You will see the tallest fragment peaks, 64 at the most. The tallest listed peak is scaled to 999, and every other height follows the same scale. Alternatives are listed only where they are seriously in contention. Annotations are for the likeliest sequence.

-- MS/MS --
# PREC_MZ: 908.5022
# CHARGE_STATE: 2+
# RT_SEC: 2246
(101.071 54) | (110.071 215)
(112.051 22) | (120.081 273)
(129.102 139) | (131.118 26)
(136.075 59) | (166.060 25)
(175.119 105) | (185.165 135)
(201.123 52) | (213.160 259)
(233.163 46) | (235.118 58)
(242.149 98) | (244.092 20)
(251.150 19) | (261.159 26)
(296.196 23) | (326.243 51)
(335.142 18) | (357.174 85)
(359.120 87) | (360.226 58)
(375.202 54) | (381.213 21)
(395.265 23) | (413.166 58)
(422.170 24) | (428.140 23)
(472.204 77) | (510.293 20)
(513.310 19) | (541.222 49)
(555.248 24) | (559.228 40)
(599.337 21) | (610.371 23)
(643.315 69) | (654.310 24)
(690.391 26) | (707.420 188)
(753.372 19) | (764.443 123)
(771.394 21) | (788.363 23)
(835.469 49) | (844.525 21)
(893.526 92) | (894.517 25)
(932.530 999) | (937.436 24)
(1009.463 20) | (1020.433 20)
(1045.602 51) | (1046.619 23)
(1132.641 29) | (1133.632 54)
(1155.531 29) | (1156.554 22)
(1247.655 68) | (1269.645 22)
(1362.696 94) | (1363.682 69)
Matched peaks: y1 (175.119); y4 (513.310); y5 (610.371); y6 (707.420); y7 (764.443); y8 (835.469); y9 (932.530); y10 (1045.602); y11 (1132.641); y12 (1247.655); y13 (1362.696); b2 (213.160); b3 (326.243); b7 (771.394); y6-NH3 (690.391); b7-H2O (753.372); a2 (185.165); internal-SL (201.123); internal-IQ (242.149); internal-QD (244.092); internal-IQD (357.174); internal-QDD (359.120); internal-IQDD (472.204); Imm-Q (101.071)
Matches:
  IVIQDDSLPAGPPPQIR (99%)
Chemical formula: C81H134N22O25
Theoretical neutral mass: 1814.9890 Da
Precursor mass error: +0.4 ppm
Intensity explained: 59%
Backbone bonds with an ion: 13 of 16
Order not fixed by the main ion series: I1-V2, P14-I16

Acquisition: Species sampled: Homo sapiens. Conditions of this sample: run type: fraction series; strain: HCCLM3; material: cells; health: hepatocellular carcinoma; method: Q Exactive, data-dependent LC-MS/MS. The fragments were produced by HCD.